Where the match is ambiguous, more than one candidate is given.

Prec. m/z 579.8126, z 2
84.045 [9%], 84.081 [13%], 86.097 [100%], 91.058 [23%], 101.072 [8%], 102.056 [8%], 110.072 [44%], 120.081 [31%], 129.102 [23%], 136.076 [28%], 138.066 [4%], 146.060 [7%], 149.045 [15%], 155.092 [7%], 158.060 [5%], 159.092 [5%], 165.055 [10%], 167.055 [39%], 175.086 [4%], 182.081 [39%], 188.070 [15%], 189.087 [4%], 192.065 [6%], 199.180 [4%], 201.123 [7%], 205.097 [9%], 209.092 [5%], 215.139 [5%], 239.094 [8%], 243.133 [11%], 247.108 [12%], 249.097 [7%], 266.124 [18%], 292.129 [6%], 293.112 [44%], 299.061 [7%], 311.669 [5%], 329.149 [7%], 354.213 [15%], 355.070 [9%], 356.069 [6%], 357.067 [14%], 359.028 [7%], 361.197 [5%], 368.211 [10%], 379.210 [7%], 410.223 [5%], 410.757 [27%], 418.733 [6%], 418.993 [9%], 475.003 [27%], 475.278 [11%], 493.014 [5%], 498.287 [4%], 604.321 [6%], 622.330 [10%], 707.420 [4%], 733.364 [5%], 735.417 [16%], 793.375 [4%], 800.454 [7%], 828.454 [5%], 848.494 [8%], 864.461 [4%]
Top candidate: HQLKDIIEY [near certain]
Monoisotopic mass: 1157.6081 Da; Matched intensity: 48%; Backbone bonds with an ion: 6 of 8; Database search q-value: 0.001; Protein match: Cytoplasmic FMR1-interacting protein 2 (CYFIP2, Q96F07); Residues: 1002-1010; Taxon: Homo sapiens; Order taken from the database: H1-Q2, K4-D5
Annotation: 84.045 = E-H2O immonium, 84.081 = K-NH3 immonium, 86.097 = L/I immonium, 101.072 = Q immonium, 102.056 = E immonium, 110.072 = H immonium, 136.076 = Y immonium, 182.081 = y1, 215.139 = internal IE-CO, 243.133 = internal IE, 249.097 = b2-NH3, 266.124 = b2, 293.112 = y2-H2O, 311.669 = b5++, 361.197 = b3-H2O, 368.211 = b6++, 379.210 = b3, 604.321 = b5-H2O, 622.330 = b5, 707.420 = a6, 735.417 = b6, 848.494 = b7

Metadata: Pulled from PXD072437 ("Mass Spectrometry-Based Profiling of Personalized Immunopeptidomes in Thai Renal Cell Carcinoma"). The sample material stems from Homo sapiens. The sample: material: kidney tumour tissue; clinical group: renal cell carcinoma; extract: HLA class I immunopeptides (W6/32 immunoprecipitation); fraction: 3. Take into account that no protease digestion was applied to these peptides. Tandem mass spectra were obtained on Q Exactive HF.